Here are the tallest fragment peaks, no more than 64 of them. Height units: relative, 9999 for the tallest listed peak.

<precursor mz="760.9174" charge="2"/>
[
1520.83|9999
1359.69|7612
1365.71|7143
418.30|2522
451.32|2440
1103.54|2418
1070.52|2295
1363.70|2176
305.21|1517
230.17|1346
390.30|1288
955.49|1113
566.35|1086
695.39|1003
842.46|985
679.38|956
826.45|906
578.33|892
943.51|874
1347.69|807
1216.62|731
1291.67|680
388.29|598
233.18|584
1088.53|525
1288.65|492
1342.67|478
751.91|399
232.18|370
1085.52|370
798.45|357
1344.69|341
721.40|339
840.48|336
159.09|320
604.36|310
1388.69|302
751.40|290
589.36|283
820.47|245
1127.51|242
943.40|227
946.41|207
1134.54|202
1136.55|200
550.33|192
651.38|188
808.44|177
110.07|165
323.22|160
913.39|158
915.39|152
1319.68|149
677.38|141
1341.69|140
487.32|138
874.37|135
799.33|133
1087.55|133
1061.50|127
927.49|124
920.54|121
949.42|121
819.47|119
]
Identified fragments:
  451.32 y1
  566.35 y2
  695.39 y3
  842.46 y4
  943.51 y5
  1103.54 y6
  418.30 b1
  578.33 b2
  679.38 b3
  826.45 b4
  955.49 b5
  1070.52 b6
  677.38 y3-H2O
  1085.52 y6-H2O
  808.44 b4-H2O
  390.30 a1
  550.33 a2
  651.38 a3
  798.45 a4
  927.49 a5
  751.91 parent-H2O++
  1520.83 parent
  305.21 cleaved tag
Candidate sequences:
  (tmtpro)-IC(cam)TFEDK(tmtpro) (prob. 0.99)
Chemical formula: C55[13C]14H111N11[15N]4O20S
Error: +0.1 ppm
Intensity explained: 52%
Cleavages seen: 6 of 6
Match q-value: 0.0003
Protein: RCG25289 (Epm2aip1, A6I3J2)
Organism: Rattus norvegicus
Precursor neutral mass: 1519.820 Da
Order taken from the database: none

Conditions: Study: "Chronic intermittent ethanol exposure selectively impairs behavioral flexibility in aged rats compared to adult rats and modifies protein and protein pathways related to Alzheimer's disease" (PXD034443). Organism: Rattus norvegicus. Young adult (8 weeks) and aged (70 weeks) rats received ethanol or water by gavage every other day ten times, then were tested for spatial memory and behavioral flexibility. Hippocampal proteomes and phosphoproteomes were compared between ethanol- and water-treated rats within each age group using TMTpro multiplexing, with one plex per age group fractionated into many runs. Conditions of this sample: material: hippocampus; time: young adult (8 weeks old at start); tmt mix: ethanol gavage and water gavage rats; fraction: 4. The digest was prepared with trypsin. MS instrument: Q Exactive HF.